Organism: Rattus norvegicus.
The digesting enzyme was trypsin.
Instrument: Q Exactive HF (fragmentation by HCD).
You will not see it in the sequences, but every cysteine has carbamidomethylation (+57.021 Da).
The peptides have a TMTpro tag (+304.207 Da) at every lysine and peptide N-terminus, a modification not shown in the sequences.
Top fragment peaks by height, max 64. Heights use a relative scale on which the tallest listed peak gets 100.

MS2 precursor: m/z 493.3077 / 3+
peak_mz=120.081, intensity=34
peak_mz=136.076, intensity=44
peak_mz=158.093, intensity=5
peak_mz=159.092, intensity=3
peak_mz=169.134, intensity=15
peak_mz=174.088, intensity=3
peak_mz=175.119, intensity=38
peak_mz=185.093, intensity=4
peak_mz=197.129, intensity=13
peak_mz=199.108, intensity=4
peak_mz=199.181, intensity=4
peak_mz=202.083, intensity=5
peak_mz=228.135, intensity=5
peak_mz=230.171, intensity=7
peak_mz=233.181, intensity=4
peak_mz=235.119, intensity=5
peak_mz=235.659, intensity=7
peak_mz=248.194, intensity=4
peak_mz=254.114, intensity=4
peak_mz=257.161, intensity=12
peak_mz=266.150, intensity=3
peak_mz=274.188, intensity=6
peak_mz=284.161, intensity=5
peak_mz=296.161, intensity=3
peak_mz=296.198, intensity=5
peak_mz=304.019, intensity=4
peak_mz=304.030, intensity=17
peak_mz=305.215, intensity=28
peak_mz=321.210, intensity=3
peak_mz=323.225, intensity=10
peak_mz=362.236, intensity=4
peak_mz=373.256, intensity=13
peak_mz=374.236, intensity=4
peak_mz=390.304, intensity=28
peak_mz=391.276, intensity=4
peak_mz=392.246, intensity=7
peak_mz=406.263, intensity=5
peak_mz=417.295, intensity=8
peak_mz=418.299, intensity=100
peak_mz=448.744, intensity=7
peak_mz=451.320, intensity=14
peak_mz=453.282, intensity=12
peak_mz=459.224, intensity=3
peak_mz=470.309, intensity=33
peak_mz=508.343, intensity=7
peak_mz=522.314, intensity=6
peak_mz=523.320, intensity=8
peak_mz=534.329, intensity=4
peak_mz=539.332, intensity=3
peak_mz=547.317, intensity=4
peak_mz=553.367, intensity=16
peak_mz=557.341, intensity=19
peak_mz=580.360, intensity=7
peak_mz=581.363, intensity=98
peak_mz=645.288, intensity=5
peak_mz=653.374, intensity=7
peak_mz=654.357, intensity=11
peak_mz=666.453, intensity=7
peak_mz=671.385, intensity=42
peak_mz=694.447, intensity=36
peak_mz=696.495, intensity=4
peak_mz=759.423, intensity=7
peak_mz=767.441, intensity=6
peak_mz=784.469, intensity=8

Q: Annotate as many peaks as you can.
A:
| m/z | ion |
|---|---|
| 175.119 | y1 |
| 274.188 | y2 |
| 373.256 | y3 |
| 470.309 | y4 |
| 235.659 | y4²⁺ |
| 557.341 | y5 |
| 671.385 | y6 |
| 784.469 | y7 |
| 418.299 | b1 |
| 581.363 | b2 |
| 694.447 | b3 |
| 158.093 | y1-NH3 |
| 257.161 | y2-NH3 |
| 453.282 | y4-NH3 |
| 539.332 | y5-H2O |
| 653.374 | y6-H2O |
| 654.357 | y6-NH3 |
| 767.441 | y7-NH3 |
| 390.304 | a1 |
| 553.367 | a2 |
| 666.453 | a3 |
| 169.134 | internal PV-CO |
| 174.088 | internal NS-CO |
| 185.093 | internal SP |
| 197.129 | internal PV |
| 202.083 | internal NS |
| 228.135 | internal IN |
| 266.150 | internal SPV-H2O |
| 284.161 | internal SPV |
| 296.198 | internal PVV |
| 136.076 | imm(Y) |
| 305.215 | cleaved tag |

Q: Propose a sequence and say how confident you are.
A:
- LYLINSPVVR, near certain